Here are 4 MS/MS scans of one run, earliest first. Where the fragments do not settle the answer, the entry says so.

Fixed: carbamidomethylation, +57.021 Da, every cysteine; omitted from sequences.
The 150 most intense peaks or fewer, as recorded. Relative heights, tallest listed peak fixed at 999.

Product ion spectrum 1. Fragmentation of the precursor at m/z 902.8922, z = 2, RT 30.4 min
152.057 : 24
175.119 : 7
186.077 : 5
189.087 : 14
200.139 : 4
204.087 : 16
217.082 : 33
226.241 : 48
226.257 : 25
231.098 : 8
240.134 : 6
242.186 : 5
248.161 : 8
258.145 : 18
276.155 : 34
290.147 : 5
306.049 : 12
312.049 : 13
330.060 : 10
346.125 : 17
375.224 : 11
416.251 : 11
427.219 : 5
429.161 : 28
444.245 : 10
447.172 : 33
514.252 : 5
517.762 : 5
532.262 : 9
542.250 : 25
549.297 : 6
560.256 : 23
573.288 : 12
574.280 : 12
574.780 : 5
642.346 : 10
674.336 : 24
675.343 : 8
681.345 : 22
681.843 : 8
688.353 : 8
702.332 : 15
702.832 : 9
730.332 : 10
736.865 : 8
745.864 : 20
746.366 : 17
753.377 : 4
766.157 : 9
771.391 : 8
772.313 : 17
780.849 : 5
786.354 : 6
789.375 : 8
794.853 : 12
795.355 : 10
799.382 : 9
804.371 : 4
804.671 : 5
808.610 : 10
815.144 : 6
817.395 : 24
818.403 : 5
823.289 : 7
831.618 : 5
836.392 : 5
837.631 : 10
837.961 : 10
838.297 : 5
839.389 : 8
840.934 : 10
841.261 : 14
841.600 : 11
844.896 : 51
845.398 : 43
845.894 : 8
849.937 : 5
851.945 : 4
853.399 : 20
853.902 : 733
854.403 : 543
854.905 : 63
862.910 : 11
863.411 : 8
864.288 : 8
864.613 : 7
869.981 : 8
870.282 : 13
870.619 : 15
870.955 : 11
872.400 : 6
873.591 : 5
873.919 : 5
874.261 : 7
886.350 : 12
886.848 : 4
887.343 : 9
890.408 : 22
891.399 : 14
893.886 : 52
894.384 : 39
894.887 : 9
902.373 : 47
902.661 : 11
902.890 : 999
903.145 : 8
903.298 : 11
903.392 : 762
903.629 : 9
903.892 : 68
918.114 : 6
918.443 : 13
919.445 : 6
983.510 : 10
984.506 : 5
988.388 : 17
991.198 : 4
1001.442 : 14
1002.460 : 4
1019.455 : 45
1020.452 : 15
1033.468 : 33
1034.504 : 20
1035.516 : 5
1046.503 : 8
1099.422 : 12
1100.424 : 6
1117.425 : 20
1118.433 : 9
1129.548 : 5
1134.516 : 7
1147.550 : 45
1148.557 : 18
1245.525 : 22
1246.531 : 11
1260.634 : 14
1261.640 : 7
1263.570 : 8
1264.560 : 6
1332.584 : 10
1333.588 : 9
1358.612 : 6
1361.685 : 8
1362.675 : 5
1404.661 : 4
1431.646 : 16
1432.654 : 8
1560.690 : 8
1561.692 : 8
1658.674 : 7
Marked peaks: 276.155 [y2], 375.224 [y3], 772.313 [y6], 887.343 [y7], 988.388 [y8], 1117.425 [y9], 1245.525 [y10], 1358.612 [y11], 730.332 [y12 2+], 794.853 [y13 2+], 217.082 [b2], 346.125 [b3], 447.172 [b4], 560.256 [b5], 688.353 [b6], 817.395 [b7], 918.443 [b8], 1033.468 [b9], 1134.516 [b10], 1263.570 [b11], 1658.674 [b14], 258.145 [y2-H2O], 444.245 [y4-H3PO4], 573.288 [y5-H3PO4], 674.336 [y6-H3PO4], 890.408 [y8-H3PO4], 1019.455 [y9-H3PO4], 1099.422 [y9-H2O], 1147.550 [y10-H3PO4], 574.280 [y10-H3PO4 2+], 1260.634 [y11-H3PO4], 1361.685 [y12-H3PO4], 681.345 [y12-H3PO4 2+], 745.864 [y13-H3PO4 2+], 429.161 [b4-H2O], 542.250 [b5-H2O], 799.382 [b7-H2O], 1332.584 [b12-H3PO4], 1431.646 [b13-H3PO4], 1560.690 [b14-H3PO4], 780.849 [b14-H3PO4 2+], 189.087 [a2], 532.262 [a5], 853.902 [prec-H3PO4 2+], 893.886 [prec-H2O 2+], 902.890 [prec 2+], 231.098 [internal ET], 242.186 [internal LK], 574.780 [y10-H3PO4 2+ isotope], 675.343 [y6-H3PO4 isotope], 681.843 [y12-H3PO4 2+ isotope], 746.366 [y13-H3PO4 2+ isotope], 795.355 [y13 2+ isotope], 818.403 [b7 isotope], 854.403 [prec-H3PO4 2+ isotope], 854.905 [prec-H3PO4 2+ 2nd isotope], 894.384 [prec-H2O 2+ isotope], 894.887 [prec-H2O 2+ 2nd isotope], 903.392 [prec 2+ isotope], 903.892 [prec 2+ 2nd isotope], 919.445 [b8 isotope], 1020.452 [y9-H3PO4 isotope], 1100.424 [y9-H2O isotope], 1118.433 [y9 isotope], 1148.557 [y10-H3PO4 isotope], 1246.531 [y10 isotope], 1261.640 [y11-H3PO4 isotope], 1333.588 [b12-H3PO4 isotope], 1432.654 [b13-H3PO4 isotope], 1561.692 [b14-H3PO4 isotope]
Putative IDs:
1. SEETLKETDTES[Phospho]VEK (very high, 98%)
Elemental formula: C70H118N17O36P
Theoretical neutral mass: 1803.7663 Da
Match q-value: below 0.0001
Neutral mass: 1803.770 Da

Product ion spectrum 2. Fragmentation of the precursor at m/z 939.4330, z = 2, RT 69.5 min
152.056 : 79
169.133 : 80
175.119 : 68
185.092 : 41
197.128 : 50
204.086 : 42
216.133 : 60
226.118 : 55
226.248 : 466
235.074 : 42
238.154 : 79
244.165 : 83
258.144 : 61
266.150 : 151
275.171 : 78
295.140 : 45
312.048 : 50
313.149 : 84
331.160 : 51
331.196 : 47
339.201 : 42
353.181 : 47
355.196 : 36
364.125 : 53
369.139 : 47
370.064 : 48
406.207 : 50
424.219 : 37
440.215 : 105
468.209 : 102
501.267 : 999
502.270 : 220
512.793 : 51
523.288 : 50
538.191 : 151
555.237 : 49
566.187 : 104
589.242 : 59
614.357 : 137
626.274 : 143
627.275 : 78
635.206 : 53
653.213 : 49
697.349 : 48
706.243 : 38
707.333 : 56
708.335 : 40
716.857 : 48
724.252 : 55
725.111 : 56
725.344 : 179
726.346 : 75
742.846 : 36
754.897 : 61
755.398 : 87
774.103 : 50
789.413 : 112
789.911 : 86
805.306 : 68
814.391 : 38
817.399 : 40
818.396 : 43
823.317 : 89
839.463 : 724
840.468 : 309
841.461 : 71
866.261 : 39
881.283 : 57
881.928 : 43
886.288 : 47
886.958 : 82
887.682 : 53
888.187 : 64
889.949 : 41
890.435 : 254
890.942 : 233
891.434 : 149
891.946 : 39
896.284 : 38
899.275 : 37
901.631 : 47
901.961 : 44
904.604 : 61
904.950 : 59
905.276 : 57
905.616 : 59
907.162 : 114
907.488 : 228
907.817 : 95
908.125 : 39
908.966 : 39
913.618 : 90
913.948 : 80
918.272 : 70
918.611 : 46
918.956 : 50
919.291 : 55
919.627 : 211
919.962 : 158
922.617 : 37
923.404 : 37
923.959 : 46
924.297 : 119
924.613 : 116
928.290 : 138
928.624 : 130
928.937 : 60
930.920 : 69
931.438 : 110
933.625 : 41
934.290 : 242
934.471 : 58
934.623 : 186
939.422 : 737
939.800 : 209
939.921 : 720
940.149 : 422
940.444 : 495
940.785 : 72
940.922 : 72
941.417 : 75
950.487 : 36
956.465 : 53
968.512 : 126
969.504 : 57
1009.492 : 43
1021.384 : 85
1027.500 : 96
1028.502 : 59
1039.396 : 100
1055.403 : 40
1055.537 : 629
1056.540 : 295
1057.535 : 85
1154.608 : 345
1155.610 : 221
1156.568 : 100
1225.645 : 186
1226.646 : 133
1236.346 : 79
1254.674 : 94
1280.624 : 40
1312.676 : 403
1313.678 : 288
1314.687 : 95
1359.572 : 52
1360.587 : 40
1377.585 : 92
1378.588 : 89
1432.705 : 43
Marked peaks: 275.171 [y2], 501.267 [y4], 614.357 [y5], 839.463 [y7], 968.512 [y8], 1055.537 [y9], 1154.608 [y10], 1225.645 [y11], 1312.676 [y12], 754.897 [y14 2+], 370.064 [b3], 566.187 [b5], 653.213 [b6], 724.252 [b7], 823.317 [b8], 1039.396 [b10], 1377.585 [b13], 258.144 [y2-NH3], 950.487 [y8-H2O], 789.413 [y15-H3PO4 2+], 369.139 [b4-H3PO4], 468.209 [b5-H3PO4], 555.237 [b6-H3PO4], 635.206 [b6-H2O], 626.274 [b7-H3PO4], 706.243 [b7-H2O], 725.344 [b8-H3PO4], 805.306 [b8-H2O], 1021.384 [b10-H2O], 1359.572 [b13-H2O], 538.191 [a5], 890.435 [prec-H3PO4 2+], 930.920 [prec-NH3 2+], 169.133 [internal PV-CO], 197.128 [internal PV], 226.118 [internal PQ], 339.201 [internal PQL], 355.196 [internal PVSA], 364.125 [internal S[Phospho]PV], 502.270 [y4 isotope], 627.275 [b7-H3PO4 isotope], 726.346 [b8-H3PO4 isotope], 755.398 [y14 2+ isotope], 789.911 [y15-H3PO4 2+ isotope], 840.468 [y7 isotope], 890.942 [prec-H3PO4 2+ isotope], 1056.540 [y9 isotope], 1057.535 [y9 2nd isotope], 1155.610 [y10 isotope], 1226.646 [y11 isotope], 1313.678 [y12 isotope], 1314.687 [y12 2nd isotope], 1360.587 [b13-H2O isotope], 1378.588 [b13 isotope]
Putative IDs:
1. SDS[Phospho]PVSAVSEPQLPEQK (high, 90%)
2. S[Phospho]DSPVSAVSEPQLPEQK (very low, 10%)
The doubt is over which residue is modified.
Elemental formula: C76H125N20O33P
Theoretical neutral mass: 1876.8456 Da
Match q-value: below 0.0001
Neutral mass: 1876.851 Da

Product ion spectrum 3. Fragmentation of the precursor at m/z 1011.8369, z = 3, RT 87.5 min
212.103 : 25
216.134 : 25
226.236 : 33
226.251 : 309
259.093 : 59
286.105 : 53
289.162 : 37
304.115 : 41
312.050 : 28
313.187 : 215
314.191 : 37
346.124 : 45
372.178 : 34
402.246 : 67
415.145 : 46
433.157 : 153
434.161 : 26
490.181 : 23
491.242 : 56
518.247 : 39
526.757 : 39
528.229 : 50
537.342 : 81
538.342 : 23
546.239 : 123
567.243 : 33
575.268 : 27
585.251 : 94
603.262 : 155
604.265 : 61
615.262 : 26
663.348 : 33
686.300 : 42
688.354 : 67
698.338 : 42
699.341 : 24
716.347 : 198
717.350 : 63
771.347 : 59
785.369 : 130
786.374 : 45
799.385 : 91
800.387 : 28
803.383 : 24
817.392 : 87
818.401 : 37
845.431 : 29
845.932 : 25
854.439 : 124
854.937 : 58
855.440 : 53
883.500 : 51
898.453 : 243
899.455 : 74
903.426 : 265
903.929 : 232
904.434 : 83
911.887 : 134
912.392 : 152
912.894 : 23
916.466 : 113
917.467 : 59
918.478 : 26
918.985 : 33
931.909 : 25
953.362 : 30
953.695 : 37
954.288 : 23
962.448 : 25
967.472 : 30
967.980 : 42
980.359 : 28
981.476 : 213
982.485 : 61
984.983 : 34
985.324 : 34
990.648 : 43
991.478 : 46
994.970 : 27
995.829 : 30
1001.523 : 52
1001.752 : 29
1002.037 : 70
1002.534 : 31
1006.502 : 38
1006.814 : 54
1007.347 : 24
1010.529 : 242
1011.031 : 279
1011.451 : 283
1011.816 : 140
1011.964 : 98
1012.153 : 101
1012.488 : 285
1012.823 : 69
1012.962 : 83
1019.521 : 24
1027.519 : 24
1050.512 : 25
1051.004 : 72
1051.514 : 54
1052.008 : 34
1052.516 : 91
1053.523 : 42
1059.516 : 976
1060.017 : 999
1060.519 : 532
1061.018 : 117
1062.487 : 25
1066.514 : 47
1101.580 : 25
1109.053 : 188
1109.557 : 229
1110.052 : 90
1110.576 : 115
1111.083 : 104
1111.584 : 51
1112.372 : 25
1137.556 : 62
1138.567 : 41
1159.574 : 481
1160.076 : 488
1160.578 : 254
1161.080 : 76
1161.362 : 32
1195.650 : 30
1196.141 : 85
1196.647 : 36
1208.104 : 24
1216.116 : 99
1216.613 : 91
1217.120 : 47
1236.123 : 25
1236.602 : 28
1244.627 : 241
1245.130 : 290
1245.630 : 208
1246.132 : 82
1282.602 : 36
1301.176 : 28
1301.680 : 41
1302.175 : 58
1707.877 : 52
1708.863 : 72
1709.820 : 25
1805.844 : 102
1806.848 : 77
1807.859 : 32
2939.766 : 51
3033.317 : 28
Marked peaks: 289.162 [y2], 402.246 [y3], 771.347 [y6], 981.476 [y8], 491.242 [y8 2+], 1052.516 [y9], 526.757 [y9 2+], 1282.602 [y11], 1805.844 [y16], 903.426 [y16 2+], 967.472 [y17 2+], 1059.516 [y19 2+], 1109.053 [y20 2+], 1159.574 [y21 2+], 1216.116 [y22 2+], 1244.627 [y23 2+], 1301.176 [y24 2+], 304.115 [b3], 433.157 [b4], 546.239 [b5], 603.262 [b6], 716.347 [b7], 817.392 [b8], 916.466 [b9], 663.348 [b13 2+], 883.500 [y8-H3PO4], 518.247 [y9-NH3 2+], 1707.877 [y16-H3PO4], 854.439 [y16-H3PO4 2+], 1050.512 [y19-H2O 2+], 1051.004 [y19-NH3 2+], 1110.576 [y21-H3PO4 2+], 1195.650 [y23-H3PO4 2+], 1236.123 [y23-NH3 2+], 286.105 [b3-H2O], 415.145 [b4-H2O], 528.229 [b5-H2O], 585.251 [b6-H2O], 698.338 [b7-H2O], 799.385 [b8-H2O], 898.453 [b9-H2O], 575.268 [a6], 688.354 [a7], 216.134 [internal SK], 259.093 [internal EE], 313.187 [internal PSK], 346.124 [internal SEE], 372.178 [internal EEL], 314.191 [internal PSK isotope], 434.161 [b4 isotope], 604.265 [b6 isotope], 699.341 [b7-H2O isotope], 717.350 [b7 isotope], 800.387 [b8-H2O isotope], 818.401 [b8 isotope], 854.937 [y16-H3PO4 2+ isotope], 855.440 [y16-H3PO4 2+ 2nd isotope], 899.455 [b9-H2O isotope], 903.929 [y16 2+ isotope], 904.434 [y16 2+ 2nd isotope], 917.467 [b9 isotope], 918.478 [b9 2nd isotope], 967.980 [y17 2+ isotope], 982.485 [y8 isotope], 1051.514 [y19-NH3 2+ isotope], 1052.008 [y19-NH3 2+ 2nd isotope], 1053.523 [y9 isotope], 1060.017 [y19 2+ isotope], 1060.519 [y19 2+ 2nd isotope], 1061.018 [y19 2+ 3rd isotope], 1109.557 [y20 2+ isotope], 1110.052 [y20 2+ 2nd isotope], 1111.083 [y21-H3PO4 2+ isotope], 1111.584 [y21-H3PO4 2+ 2nd isotope], 1160.076 [y21 2+ isotope], 1160.578 [y21 2+ 2nd isotope], 1161.080 [y21 2+ 3rd isotope], 1216.613 [y22 2+ isotope], 1217.120 [y22 2+ 2nd isotope], 1245.130 [y23 2+ isotope], 1245.630 [y23 2+ 2nd isotope], 1246.132 [y23 2+ 3rd isotope], 1301.680 [y24 2+ isotope], 1302.175 [y24 2+ 2nd isotope], 1806.848 [y16 isotope], 1807.859 [y16 2nd isotope]
Putative IDs:
1. SSEELGITVPSKPPQNSTEAPLTS[Phospho]TLNR (low, 45%)
2. SSEELGITVPSKPPQNSTEAPLT[Phospho]STLNR (very low, 30%)
3. SSEELGITVPSKPPQNSTEAPLTST[Phospho]LNR (very low, 20%)
The doubt is over which residue is modified.
Neutral mass: 3032.489 Da

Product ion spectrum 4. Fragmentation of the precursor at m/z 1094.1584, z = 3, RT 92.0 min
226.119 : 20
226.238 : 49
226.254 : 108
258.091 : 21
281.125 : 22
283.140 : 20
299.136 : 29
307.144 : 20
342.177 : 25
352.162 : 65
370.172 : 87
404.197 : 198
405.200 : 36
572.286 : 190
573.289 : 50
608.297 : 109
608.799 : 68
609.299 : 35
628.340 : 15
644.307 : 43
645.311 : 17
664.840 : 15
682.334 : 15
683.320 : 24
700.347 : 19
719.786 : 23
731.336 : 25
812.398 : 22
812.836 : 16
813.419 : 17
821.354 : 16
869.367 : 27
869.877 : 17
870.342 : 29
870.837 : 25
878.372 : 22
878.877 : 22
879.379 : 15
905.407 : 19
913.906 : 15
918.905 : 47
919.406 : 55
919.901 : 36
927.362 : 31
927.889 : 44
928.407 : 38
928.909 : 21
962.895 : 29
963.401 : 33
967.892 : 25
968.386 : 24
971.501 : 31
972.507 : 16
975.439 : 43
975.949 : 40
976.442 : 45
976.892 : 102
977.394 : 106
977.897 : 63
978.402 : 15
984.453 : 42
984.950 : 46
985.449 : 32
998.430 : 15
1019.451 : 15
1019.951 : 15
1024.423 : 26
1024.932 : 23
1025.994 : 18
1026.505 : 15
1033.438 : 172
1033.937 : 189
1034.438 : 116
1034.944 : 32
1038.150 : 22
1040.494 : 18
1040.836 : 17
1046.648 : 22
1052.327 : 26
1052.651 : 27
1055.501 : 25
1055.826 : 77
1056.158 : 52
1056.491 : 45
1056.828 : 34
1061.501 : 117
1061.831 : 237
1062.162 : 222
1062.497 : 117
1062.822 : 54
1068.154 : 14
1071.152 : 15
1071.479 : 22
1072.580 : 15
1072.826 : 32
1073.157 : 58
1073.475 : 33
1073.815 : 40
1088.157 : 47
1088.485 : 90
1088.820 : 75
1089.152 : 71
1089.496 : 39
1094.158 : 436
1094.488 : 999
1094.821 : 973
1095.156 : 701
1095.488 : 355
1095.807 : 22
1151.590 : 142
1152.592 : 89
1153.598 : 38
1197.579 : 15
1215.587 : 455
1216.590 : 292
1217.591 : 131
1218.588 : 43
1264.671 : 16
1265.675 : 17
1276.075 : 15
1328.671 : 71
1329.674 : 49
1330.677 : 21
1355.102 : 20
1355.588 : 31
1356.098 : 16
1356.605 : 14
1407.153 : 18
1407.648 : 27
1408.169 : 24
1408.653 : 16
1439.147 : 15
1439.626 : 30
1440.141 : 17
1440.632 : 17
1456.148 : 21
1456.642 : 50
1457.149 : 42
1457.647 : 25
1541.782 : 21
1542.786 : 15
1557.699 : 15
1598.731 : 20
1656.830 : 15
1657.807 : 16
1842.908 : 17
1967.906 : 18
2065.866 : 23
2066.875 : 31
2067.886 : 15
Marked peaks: 307.144 [y2], 404.197 [y3], 572.286 [y5], 700.347 [y6], 971.501 [y9], 1215.587 [y11], 608.297 [y11 2+], 1328.671 [y12], 664.840 [y12 2+], 1541.782 [y14], 1025.994 [y18 2+], 1456.148 [y26 2+], 226.119 [b3], 283.140 [b4], 370.172 [b5], 731.336 [b8], 719.786 [b15 2+], 870.342 [b17 2+], 927.362 [b18 2+], 976.892 [b19 2+], 2065.866 [b20], 1033.438 [b20 2+], 683.320 [y6-NH3], 1151.590 [y11-CH4SO], 1197.579 [y11-H2O], 1264.671 [y12-CH4SO], 1407.153 [y26-H3PO4 2+], 352.162 [b5-H2O], 821.354 [b17-H3PO4 2+], 878.372 [b18-H3PO4 2+], 967.892 [b19-H2O 2+], 1967.906 [b20-H3PO4], 984.453 [b20-H3PO4 2+], 1024.423 [b20-H2O 2+], 342.177 [a5], 1061.501 [prec-H3PO4 3+], 1072.826 [prec-CH4SO 3+], 1088.157 [prec-H2O 3+], 1094.158 [prec 3+], 258.091 [internal PC], 299.136 [internal PGGS], 644.307 [internal PM[Oxidation]GTLQ], 405.200 [y3 isotope], 573.289 [y5 isotope], 608.799 [y11 2+ isotope], 609.299 [y11 2+ 2nd isotope], 645.311 [internal PM[Oxidation]GTLQ isotope], 870.837 [b17 2+ isotope], 878.877 [b18-H3PO4 2+ isotope], 879.379 [b18-H3PO4 2+ 2nd isotope], 968.386 [b19-H2O 2+ isotope], 972.507 [y9 isotope], 977.394 [b19 2+ isotope], 977.897 [b19 2+ 2nd isotope], 978.402 [b19 2+ 3rd isotope], 984.950 [b20-H3PO4 2+ isotope], 985.449 [b20-H3PO4 2+ 2nd isotope], 1024.932 [b20-H2O 2+ isotope], 1026.505 [y18 2+ isotope], 1033.937 [b20 2+ isotope], 1034.438 [b20 2+ 2nd isotope], 1034.944 [b20 2+ 3rd isotope], 1061.831 [prec-H3PO4 3+ isotope], 1062.162 [prec-H3PO4 3+ 2nd isotope], 1062.497 [prec-H3PO4 3+ 3rd isotope], 1073.157 [prec-CH4SO 3+ isotope], 1088.485 [prec-H2O 3+ isotope], 1088.820 [prec-H2O 3+ 2nd isotope], 1089.152 [prec-H2O 3+ 3rd isotope], 1094.488 [prec 3+ isotope], 1094.821 [prec 3+ 2nd isotope], 1095.156 [prec 3+ 3rd isotope], 1152.592 [y11-CH4SO isotope], 1153.598 [y11-CH4SO 2nd isotope], 1216.590 [y11 isotope], 1217.591 [y11 2nd isotope], 1218.588 [y11 3rd isotope], 1265.675 [y12-CH4SO isotope], 1329.674 [y12 isotope], 1330.677 [y12 2nd isotope], 1407.648 [y26-H3PO4 2+ isotope], 1456.642 [y26 2+ isotope], 1457.149 [y26 2+ 2nd isotope], 1457.647 [y26 2+ 3rd isotope], 1542.786 [y14 isotope], 2066.875 [b20 isotope], 2067.886 [b20 2nd isotope]
Putative IDs:
1. APGGSPTYSTGSS[Phospho]AHWDNVIPM[Oxidation]GTLQPAPCK (very low, 35%)
2. APGGSPTYSTGS[Phospho]SAHWDNVIPM[Oxidation]GTLQPAPCK (very low, 30%)
3. APGGSPTYST[Phospho]GSSAHWDNVIPM[Oxidation]GTLQPAPCK (very low, 20%)
4. APGGSPTYS[Phospho]TGSSAHWDNVIPM[Oxidation]GTLQPAPCK (very low, 10%)
The doubt is over which residue is modified.
Neutral mass: 3279.453 Da

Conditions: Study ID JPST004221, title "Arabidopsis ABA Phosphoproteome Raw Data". The sample under study is from Arabidopsis thaliana. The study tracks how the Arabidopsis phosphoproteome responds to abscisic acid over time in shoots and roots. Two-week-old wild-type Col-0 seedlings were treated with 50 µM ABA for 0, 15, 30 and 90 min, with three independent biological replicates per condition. Recorded for this sample: strain: Col-0; genotype: wild type; material: shoot; treatment: abscisic acid (ABA); dose: 50 µM; time: 90 min; extract: phosphopeptide enrichment (HAMMOC). The proteins underwent trypsin digestion. Fragmentation by HCD; spectra measured on Q Exactive.